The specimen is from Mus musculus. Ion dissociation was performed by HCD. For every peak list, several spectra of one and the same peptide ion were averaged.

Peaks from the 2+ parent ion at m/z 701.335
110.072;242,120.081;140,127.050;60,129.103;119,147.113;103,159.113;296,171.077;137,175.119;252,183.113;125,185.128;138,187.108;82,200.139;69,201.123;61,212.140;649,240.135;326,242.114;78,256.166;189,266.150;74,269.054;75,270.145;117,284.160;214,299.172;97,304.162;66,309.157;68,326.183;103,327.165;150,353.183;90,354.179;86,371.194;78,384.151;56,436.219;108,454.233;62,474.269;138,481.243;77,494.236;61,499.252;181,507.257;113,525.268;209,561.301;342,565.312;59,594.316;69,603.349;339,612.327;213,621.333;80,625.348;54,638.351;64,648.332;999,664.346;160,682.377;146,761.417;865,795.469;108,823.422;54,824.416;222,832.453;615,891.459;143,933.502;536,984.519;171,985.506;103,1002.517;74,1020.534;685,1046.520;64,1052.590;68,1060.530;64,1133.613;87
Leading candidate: TS[Phospho]LSTALSSGLER (80%); else T[Phospho]SLSTALSSGLER (20%)
Organism: Mus musculus
Annotated peaks (best match): 648.332 = y6 | 761.417 = y7 | 1020.534 = y10 | 832.453 = y8 | 933.502 = y9 | 561.301 = y5 | 175.119 = y1 | 284.160 = b3-H3PO4 | 185.128 = internal AL | 474.269 = y4 | 171.077 = b2-H3PO4 | 183.113 = internal LS-H2O | 1133.613 = y11 | 371.194 = b4-H3PO4 | 269.054 = b2 | 1002.517 = y10-H2O | 304.162 = y2 | 201.123 = internal LS